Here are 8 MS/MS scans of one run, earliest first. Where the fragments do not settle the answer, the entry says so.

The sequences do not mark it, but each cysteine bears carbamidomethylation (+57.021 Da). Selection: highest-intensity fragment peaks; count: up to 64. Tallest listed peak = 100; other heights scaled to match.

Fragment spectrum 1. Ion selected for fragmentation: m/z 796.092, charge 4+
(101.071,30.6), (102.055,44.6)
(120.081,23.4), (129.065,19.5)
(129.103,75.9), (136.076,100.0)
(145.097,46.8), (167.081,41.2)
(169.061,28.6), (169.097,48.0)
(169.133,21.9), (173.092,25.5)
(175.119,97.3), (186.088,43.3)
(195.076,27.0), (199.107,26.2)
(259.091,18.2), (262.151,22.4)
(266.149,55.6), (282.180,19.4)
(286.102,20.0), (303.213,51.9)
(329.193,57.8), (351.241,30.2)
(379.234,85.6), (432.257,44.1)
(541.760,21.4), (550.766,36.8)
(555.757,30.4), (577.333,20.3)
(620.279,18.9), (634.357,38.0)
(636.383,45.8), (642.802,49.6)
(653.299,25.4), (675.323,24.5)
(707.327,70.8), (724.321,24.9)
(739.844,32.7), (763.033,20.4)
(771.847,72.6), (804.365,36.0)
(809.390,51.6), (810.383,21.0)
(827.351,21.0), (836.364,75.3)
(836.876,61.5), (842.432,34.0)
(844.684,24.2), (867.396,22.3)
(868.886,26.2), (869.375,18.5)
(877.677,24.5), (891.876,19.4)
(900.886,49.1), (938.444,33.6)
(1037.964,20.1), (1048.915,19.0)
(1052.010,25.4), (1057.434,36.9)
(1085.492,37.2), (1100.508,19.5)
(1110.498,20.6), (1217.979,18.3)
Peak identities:
102.055: imm E
136.076: imm Y
145.097: a2+
173.092: b2+
175.119: y1+
266.149: APP internal
282.180: PAL internal
303.213: y2+
379.234: PPAL internal
432.257: y3+
577.333: PPALPT internal
642.802: y10++
675.323: y11-CH4SO++
707.327: y11++
739.844: y12-CH4SO++
771.847: y12++
804.365: y13-CH4SO++
827.351: y13-H2O++
836.364: y13++
868.886: y14-CH4SO++
891.876: y14-H2O++
900.886: y14++
1048.915: y16++
1057.434: y17-H3PO4++
Proposed peptide: TAPPALPTGYDS[Phospho]EEEEESRPM[Oxidation]SYDEKR picked at isotope +1 [likely] or TAPPALPTGY[Phospho]DSEEEEESRPM[Oxidation]SYDEKR picked at isotope +1 [long shot]
The doubt is over which residue is modified.
Source protein: Bromodomain-containing protein 2 (BRD2, P25440) | Residues: 622-648

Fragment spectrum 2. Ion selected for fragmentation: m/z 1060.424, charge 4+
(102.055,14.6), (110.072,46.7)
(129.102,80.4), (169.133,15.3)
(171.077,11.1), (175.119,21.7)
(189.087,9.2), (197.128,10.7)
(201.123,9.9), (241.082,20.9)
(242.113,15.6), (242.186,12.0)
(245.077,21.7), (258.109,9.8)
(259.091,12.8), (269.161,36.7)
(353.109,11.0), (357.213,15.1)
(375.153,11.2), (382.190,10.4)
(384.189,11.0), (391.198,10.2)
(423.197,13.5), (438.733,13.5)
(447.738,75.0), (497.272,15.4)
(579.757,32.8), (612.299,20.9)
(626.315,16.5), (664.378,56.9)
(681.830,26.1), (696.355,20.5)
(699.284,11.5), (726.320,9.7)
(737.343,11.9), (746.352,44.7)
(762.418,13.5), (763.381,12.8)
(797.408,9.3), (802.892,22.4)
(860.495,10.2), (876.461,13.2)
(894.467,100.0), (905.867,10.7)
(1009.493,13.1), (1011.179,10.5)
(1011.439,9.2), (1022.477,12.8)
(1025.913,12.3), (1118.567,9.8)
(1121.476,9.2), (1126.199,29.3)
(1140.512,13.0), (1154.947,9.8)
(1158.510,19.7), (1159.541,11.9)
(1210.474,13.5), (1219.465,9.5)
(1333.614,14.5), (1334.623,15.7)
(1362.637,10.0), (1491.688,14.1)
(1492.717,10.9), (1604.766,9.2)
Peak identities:
102.055: imm E
110.072: imm H
169.133: PV-CO internal
197.128: PV internal
241.082: EE-H2O internal
242.186: b2+
245.077: ED internal
258.109: QE internal
259.091: EE internal
269.161: y2+
357.213: b3+
384.189: y3+
423.197: DLGH internal
438.733: y8-H2O++
447.738: y8++
497.272: y4+
612.299: y5+
626.315: PGKDLD internal
664.378: b6+
681.830: b12++
699.284: PVEEED internal
726.320: y13-H3PO4++
737.343: b13-H2O++
746.352: b13++
797.408: y7+
802.892: b14++
860.495: b8+
876.461: y8-H2O+
894.467: y8+
905.867: y16-H3PO4++
1009.493: y9+
1491.688: b13+
1604.766: b14+
Proposed peptide: LKDLGHPVEEEDELES[Phospho]GDQEDEDDES[Phospho]EDPGKDLDHI picked at isotope +1 [very likely]
Elemental formula: C167H255N43O82P2 | Monoisotopic mass: 4236.6581 Da | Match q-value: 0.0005 | Source protein: General vesicular transport factor p115 (USO1, O60763) | Residues: 927-962 | Stretches of unproven order: L1-K2, L4-H6, P7-V8, E9-D12, E15-E27, G30-K31, H35-I36

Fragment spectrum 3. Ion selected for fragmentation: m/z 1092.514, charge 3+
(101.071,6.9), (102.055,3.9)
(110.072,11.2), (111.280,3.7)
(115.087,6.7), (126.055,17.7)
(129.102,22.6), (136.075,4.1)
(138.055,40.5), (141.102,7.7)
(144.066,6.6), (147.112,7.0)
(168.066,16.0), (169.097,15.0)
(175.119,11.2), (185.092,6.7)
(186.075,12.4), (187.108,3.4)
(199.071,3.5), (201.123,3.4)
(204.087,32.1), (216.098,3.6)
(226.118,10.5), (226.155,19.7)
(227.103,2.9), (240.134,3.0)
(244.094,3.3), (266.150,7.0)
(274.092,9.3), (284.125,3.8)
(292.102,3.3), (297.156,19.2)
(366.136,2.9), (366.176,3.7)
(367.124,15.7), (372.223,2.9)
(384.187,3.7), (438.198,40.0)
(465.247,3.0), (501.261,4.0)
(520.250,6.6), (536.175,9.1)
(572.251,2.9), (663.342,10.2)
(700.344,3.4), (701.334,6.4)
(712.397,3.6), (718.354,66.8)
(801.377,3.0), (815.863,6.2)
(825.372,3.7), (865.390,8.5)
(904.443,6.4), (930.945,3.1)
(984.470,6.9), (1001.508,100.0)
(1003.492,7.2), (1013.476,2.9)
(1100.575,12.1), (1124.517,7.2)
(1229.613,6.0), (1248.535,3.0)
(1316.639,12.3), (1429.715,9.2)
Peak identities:
101.071: imm Q
102.055: imm E
129.102: y1-H2O+
147.112: y1+
169.097: b2-H3PO4+
185.092: SP internal
187.108: SV internal
201.123: y2-NH3+
216.098: QS internal
226.118: b3-H3PO4+
226.155: PK internal
297.156: PAQ internal
384.187: SPAQ internal
438.198: b5-H3PO4+
501.261: y10++
520.250: y5+
536.175: b5+
572.251: PTNGMA internal
663.342: b7-H3PO4+
700.344: y7-H2O+
701.334: y7-NH3+
718.354: y7+
904.443: y9+
930.945: b19-H3PO4++
984.470: y10-NH3+
1001.508: y10+
1100.575: y11+
1229.613: y12+
1316.639: y13+
1429.715: y14+
Proposed peptide: VS[Phospho]GPDPKPGSNCSPAQSVLSEVPSVPTNGMAK picked at isotope +1 [likely] or VSGPDPKPGSNCS[Phospho]PAQSVLSEVPSVPTNGMAK picked at isotope +1 [long shot]
The doubt is over which residue is modified.
Source protein: Ubiquitin-like modifier-activating enzyme 1 (UBA1, P22314) | Residues: 12-43

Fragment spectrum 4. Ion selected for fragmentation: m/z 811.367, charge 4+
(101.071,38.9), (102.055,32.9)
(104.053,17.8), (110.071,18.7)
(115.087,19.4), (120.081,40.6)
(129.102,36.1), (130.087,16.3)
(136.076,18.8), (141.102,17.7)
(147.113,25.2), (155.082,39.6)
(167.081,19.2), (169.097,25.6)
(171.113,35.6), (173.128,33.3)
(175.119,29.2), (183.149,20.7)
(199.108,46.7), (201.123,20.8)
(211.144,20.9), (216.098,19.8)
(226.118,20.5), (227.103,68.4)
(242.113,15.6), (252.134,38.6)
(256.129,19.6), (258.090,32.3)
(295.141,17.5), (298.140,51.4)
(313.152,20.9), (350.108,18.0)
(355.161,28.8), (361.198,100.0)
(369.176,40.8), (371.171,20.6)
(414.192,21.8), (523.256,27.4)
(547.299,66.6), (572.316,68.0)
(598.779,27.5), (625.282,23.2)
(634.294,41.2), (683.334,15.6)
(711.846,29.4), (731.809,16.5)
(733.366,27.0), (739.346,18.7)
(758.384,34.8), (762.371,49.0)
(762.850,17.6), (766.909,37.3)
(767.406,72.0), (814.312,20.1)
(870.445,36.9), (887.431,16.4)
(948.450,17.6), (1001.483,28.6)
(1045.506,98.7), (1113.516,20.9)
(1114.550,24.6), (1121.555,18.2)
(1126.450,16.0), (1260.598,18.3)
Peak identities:
101.071: imm Q
102.055: imm E
171.113: a2+
175.119: y1+
199.108: b2+
216.098: GSA internal
242.113: PGS internal
295.141: SQP-H2O internal
298.140: PEA internal
313.152: SQP internal
361.198: y2+
369.176: PEAA internal
523.256: y10++
634.294: y5+
733.366: y6+
814.312: b8-H2O+
948.450: y9+
1045.506: y10+
1260.598: y12+
Proposed peptide: TPQPGS[Phospho]PSPN[Deamidated]TPCLPEAAVSQPGSAVASDWR [toss-up] or TPQPGS[Phospho]PSPNTPCLPEAAVSQPGSAVASDWR picked at isotope +1 [long shot] or TPQPGSPS[Phospho]PNTPCLPEAAVSQPGSAVASDWR picked at isotope +1 [long shot] or TPQ[Deamidated]PGS[Phospho]PSPNTPCLPEAAVSQPGSAVASDWR [long shot]
Source protein: Telomere length regulation protein TEL2 homolog (TELO2, Q9Y4R8) | Residues: 632-662

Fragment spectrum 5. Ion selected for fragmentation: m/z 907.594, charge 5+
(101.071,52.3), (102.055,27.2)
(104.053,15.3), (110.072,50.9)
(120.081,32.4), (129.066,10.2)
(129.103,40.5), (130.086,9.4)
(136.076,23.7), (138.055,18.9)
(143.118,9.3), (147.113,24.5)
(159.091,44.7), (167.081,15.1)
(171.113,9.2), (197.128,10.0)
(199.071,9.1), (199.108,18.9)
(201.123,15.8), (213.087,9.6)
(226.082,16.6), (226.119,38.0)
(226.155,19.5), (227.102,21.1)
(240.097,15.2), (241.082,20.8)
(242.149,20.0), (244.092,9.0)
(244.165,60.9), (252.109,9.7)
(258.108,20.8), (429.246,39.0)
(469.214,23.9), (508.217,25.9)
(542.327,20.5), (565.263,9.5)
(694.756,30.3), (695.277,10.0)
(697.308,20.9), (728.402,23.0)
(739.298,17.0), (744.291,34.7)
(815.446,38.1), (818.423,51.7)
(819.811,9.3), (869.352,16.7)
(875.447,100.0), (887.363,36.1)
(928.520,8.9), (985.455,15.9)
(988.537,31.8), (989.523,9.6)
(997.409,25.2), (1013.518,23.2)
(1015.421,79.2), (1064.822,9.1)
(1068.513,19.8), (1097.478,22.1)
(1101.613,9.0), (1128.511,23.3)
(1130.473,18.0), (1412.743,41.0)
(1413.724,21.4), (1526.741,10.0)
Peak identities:
101.071: imm Q
102.055: a1+
104.053: imm M
110.072: imm H
120.081: imm F
129.103: y1-H2O+
130.086: y1-NH3+
143.118: LG-CO internal
147.113: y1+
159.091: imm W
171.113: LG internal
199.108: EP-CO internal
201.123: IS internal
213.087: PD internal
226.082: b2-H2O+
226.119: PQ internal
226.155: y2-H2O+
227.102: EP internal
240.097: QE-H2O internal
242.149: QI internal
244.092: b2+
244.165: y2+
252.109: HN internal
258.108: QE internal
429.246: y4+
469.214: b4-H2O+
508.217: b9++
542.327: y5+
697.308: b6-H2O+
728.402: y6+
815.446: y7+
869.352: b8-H2O+
887.363: b8+
928.520: y8+
997.409: b9-H2O+
1015.421: b9+
1128.511: b10+
1412.743: y12+
Proposed peptide: ENSRPMGDQIQEPES[Phospho]EHGS[Phospho]EPDFLHNPQMQISWLGQPK picked at isotope +1 [likely] or ENSRPMGDQIQEPES[Phospho]EHGS[Phospho]EPDFLHN[Deamidated]PQMQISWLGQPK [long shot]
The 1 Da shift has two readings: isotope or deamidation.
Source protein: Cohesin subunit SA-1 (STAG1, Q8WVM7) | Residues: 1124-1161

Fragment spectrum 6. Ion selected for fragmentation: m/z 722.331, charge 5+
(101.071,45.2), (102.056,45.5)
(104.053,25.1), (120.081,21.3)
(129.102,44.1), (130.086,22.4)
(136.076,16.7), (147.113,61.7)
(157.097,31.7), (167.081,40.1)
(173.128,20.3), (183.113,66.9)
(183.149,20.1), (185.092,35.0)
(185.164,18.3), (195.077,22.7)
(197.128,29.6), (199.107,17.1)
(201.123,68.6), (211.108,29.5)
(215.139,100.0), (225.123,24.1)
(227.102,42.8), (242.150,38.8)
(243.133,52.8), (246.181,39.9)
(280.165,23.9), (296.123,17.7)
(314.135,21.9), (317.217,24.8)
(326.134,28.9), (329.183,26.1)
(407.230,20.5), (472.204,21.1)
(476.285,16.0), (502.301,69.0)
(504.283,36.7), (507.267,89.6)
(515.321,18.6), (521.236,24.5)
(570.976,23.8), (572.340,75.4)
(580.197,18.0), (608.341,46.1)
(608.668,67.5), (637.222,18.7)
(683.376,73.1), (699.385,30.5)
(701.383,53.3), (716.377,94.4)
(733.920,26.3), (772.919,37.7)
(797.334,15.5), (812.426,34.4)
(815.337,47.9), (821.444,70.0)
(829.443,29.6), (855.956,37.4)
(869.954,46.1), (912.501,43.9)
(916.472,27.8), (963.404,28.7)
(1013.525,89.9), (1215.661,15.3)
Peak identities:
101.071: imm Q
102.056: a1+
104.053: imm M
129.102: y1-H2O+
130.086: y1-NH3+
147.113: y1+
201.123: a2+
211.108: b2-H2O+
296.123: PES-H2O internal
314.135: PES internal
317.217: y3+
326.134: b3-H2O+
472.204: PSTGE internal
507.267: y10++
515.321: y5+
572.340: y6+
683.376: y7-H2O+
701.383: y7+
797.334: b8-H2O+
815.337: b8+
829.443: y8+
916.472: y9+
1013.525: y10+
Proposed peptide: EVDPSTGELQS[Phospho]LQMPESEGPSSLDPSQEGPTGLK picked at isotope +1 [toss-up] or EVDPSTGELQSLQMPES[Phospho]EGPSSLDPSQEGPTGLK picked at isotope +1 [long shot] or EVDPSTGELQSLQMPESEGPSS[Phospho]LDPSQEGPTGLK picked at isotope +1 [long shot] or EVDPSTGELQSLQMPESEGPS[Phospho]SLDPSQEGPTGLK picked at isotope +1 [long shot]
The doubt is over which residue is modified.
Source protein: Sequestosome-1 (SQSTM1, Q13501) | Residues: 345-378

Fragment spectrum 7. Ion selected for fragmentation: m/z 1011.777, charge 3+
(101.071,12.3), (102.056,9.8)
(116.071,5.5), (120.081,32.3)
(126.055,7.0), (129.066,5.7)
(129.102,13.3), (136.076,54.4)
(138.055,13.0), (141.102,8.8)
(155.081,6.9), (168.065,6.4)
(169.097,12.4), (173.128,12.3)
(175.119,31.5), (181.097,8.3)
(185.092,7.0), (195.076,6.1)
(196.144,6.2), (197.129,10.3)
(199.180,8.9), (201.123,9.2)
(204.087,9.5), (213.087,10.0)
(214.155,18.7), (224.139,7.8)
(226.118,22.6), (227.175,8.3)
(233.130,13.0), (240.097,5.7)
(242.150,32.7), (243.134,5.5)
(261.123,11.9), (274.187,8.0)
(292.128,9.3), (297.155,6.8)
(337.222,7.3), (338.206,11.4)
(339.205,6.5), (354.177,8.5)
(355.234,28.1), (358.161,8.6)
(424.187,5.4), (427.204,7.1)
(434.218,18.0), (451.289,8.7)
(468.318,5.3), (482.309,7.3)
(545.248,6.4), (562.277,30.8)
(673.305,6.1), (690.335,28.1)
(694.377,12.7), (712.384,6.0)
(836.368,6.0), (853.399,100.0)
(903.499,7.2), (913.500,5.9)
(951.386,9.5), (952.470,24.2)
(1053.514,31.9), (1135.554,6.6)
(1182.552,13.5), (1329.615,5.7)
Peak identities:
101.071: a1+
102.056: imm E
120.081: imm F
136.076: imm Y
173.128: TV-CO internal
175.119: y1+
185.092: DP-CO internal
199.180: LI-CO internal
201.123: TV internal
213.087: DP internal
214.155: a2+
224.139: b2-H2O+
227.175: LI internal
233.130: PY-CO internal
242.150: b2+
243.134: IE internal
261.123: PY internal
274.187: y2+
292.128: YQ internal
337.222: b3-H2O+
338.206: b3-NH3+
355.234: b3+
358.161: IED internal
424.187: PYY internal
427.204: y6++
434.218: y3+
451.289: b4-NH3+
468.318: b4+
545.248: y4-NH3+
562.277: y4+
673.305: y5-NH3+
690.335: y5+
694.377: b6-H2O+
712.384: b6+
836.368: y6-NH3+
853.399: y6+
952.470: y7+
1053.514: y8+
1182.552: y9+
1329.615: y10+
Proposed peptide: QLIIEDPYYGNDS[Phospho]DFETVYQQCVR picked at isotope +1 [likely] or QLIIEDPY[Phospho]YGNDSDFETVYQQCVR picked at isotope +1 [long shot] or QLIIEDPYY[Phospho]GNDSDFETVYQQCVR picked at isotope +1 [long shot]
The doubt is over which residue is modified.
Source protein: Low molecular weight phosphotyrosine protein phosphatase (ACP1, P24666) | Residues: 125-148

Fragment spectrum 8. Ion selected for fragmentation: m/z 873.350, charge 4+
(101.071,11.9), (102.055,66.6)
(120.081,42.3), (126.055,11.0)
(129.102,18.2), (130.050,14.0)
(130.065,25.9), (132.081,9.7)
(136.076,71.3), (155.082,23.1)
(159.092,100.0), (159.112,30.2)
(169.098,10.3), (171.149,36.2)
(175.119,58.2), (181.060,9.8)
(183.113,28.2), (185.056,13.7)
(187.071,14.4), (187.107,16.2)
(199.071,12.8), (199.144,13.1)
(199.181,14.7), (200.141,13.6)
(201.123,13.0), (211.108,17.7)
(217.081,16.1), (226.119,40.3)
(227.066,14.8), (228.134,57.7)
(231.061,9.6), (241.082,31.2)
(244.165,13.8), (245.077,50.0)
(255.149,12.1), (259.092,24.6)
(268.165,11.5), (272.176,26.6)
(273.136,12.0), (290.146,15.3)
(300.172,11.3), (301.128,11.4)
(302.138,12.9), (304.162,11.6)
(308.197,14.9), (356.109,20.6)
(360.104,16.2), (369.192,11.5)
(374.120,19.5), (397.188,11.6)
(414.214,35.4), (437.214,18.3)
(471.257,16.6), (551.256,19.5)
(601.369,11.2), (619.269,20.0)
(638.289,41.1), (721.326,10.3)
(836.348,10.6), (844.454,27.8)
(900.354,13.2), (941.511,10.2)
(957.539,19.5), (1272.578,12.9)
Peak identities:
102.055: imm E
120.081: imm F
159.092: imm W
175.119: y1+
200.141: a2+
211.108: b2-NH3+
228.134: b2+
290.146: y2+
360.104: EDD internal
397.188: b3-NH3+
414.214: b3+
437.214: y3+
551.256: y4+
638.289: y5+
721.326: y6-CH4SO+
836.348: y7-CH4SO+
900.354: y7+
Proposed peptide: LNWLSVDFNNWKDWEDDS[Phospho]DEDM[Oxidation]SNFDR picked at isotope +2 [likely] or LNWLS[Phospho]VDFNNWKDWEDDSDEDM[Oxidation]SNFDR picked at isotope +2 [long shot]
The doubt is over which residue is modified.
Source protein: Prostaglandin E synthase 3 (PTGES3, Q15185) | Residues: 96-122

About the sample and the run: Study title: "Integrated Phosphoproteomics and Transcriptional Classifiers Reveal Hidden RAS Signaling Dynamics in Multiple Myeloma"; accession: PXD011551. The sample originates from Homo sapiens. Experimental condition: health: multiple myeloma; strain: AMO-1; extract: phosphopeptide enrichment (Fe3+-IMAC). Enzyme: trypsin. Instrument: Q Exactive Plus, HCD.